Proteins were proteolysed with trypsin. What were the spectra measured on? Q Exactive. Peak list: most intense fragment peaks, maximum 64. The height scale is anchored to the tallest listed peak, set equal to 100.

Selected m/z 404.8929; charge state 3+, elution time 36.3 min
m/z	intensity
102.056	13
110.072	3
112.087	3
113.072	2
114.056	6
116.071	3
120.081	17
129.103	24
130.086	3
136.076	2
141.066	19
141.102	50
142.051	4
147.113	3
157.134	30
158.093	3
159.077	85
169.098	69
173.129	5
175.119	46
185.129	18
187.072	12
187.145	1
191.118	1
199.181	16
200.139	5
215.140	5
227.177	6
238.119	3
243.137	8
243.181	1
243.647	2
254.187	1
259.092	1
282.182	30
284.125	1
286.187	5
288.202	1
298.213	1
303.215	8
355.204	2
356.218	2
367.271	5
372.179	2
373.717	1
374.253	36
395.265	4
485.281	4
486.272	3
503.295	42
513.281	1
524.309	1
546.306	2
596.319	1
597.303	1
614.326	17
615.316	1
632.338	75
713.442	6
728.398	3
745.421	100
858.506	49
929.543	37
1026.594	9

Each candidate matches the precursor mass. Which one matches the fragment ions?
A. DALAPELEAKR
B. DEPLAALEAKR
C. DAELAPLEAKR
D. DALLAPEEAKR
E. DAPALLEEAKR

E - DAPALLEEAKR.

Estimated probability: 0.99
Fragment annotation:
| m/z | ion |
|---|---|
| 175.119 | y1 |
| 303.215 | y2 |
| 374.253 | y3 |
| 503.295 | y4 |
| 632.338 | y5 |
| 745.421 | y6 |
| 858.506 | y7 |
| 929.543 | y8 |
| 1026.594 | y9 |
| 187.072 | b2 |
| 284.125 | b3 |
| 158.093 | y1-17 |
| 286.187 | y2-17 |
| 485.281 | y4-18 |
| 486.272 | y4-17 |
| 614.326 | y5-18 |
| 615.316 | y5-17 |
| 728.398 | y6-17 |
| 159.077 | a2 |
| 141.102 | int(AP-28) |
| 157.134 | int(AL-28) |
| 169.098 | int(AP) |
| 185.129 | int(AL) |
| 199.181 | int(LL-28) |
| 200.139 | int(AK) |
| 215.140 | int(LE-28) |
| 227.177 | int(LL) |
| 243.137 | int(LE) |
| 259.092 | int(EE) |
| 282.182 | int(PAL) |
| 298.213 | int(ALL) |
| 356.218 | int(LLE) |
| 372.179 | int(LEE) |
| 395.265 | int(PALL) |
| 524.309 | int(PALLE) |
| 102.056 | imm(E) |
| 112.087 | imm(R-17) |